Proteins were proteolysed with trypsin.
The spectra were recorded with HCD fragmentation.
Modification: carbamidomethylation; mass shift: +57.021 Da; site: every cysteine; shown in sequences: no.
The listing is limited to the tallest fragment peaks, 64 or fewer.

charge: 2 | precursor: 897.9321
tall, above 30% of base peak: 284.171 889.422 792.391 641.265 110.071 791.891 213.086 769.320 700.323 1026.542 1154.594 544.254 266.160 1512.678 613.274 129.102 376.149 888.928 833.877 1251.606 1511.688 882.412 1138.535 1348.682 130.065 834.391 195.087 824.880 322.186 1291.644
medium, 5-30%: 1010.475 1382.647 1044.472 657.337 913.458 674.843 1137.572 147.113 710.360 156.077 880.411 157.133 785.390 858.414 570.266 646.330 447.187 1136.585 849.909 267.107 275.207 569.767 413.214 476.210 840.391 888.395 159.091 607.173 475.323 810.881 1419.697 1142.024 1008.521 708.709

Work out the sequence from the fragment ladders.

The precursor is at m/z 897.9321, its charge is 2+, and its neutral mass is 1793.850 Da.

y series from the C-terminal end, starting value H2O + H+ (19.018):
y1 147.113: +128.095 = K
y2 284.171: +137.058 = H
y3 413.214: +129.043 = E
y4 544.254: +131.040 = M
y5 657.337: +113.083 = L/I
y6 785.390: +128.053 = Q
y7 913.458: +128.068 = Q
y8 1026.542: +113.084 = L/I
y9 1154.594: +128.052 = Q
y10 1291.644: +137.050 = H
y11 1348.682: +57.038 = G
The last y ion falls 446.17 short of MH+, which corresponds to unidentified residues

For the b series, read from the N-terminus and start from a proton (1.007):
b2 213.086: +212.079 = a gap, perhaps D + P
b3 376.149: +163.063 = Y
b4 447.187: +71.038 = A
b6 641.265: +194.078 = a gap, perhaps G + H
b7 769.320: +128.055 = Q
b8 882.412: +113.092 = L/I
b9 1010.475: +128.063 = Q
b10 1138.535: +128.060 = Q
b11 1251.606: +113.071 = L/I
b12 1382.647: +131.041 = M
b13 1511.688: +129.041 = E
How far from the last b ion to MH+ minus water? 265.16 = a gap, perhaps H + K

That gives [212.079]YAGHQLQQLMEHK; these steps do not settle the rest. Read L as L or I.

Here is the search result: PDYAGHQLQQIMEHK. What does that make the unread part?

The gap of 212.079 is PD, calculated 212.080.
The whole peptide comes to 1793.852 Da, against 1793.850 measured.

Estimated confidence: 0.99
Fragment matches:
- immonium H, 110.071
- y1-H2O, 129.102
- y1, 147.113
- int. GH, 195.087
- b2, 213.086
- y2-H2O, 266.160
- int. EH, 267.107
- y2, 284.171
- b3, 376.149
- y3, 413.214
- b4, 447.187
- y4, 544.254
- b10 2+, 569.767
- b10 2+ isotope, 570.266
- a6, 613.274
- b6, 641.265
- y10 2+, 646.330
- y5, 657.337
- y11 2+, 674.843
- y12 2+, 710.360
- b7, 769.320
- y6, 785.390
- y13 2+, 791.891
- y13 2+ isotope, 792.391
- b14 2+, 824.880
- y14-H2O 2+, 840.391
- b8, 882.412
- parent-H2O 2+, 888.928
- parent-NH3 2+, 889.422
- y7, 913.458
- y8-H2O, 1008.521
- b9, 1010.475
- y8, 1026.542
- y9-H2O, 1136.585
- y9-NH3, 1137.572
- b10, 1138.535
- y9, 1154.594
- b11, 1251.606
- y10, 1291.644
- y11, 1348.682
- b12, 1382.647
- y12, 1419.697
- b13, 1511.688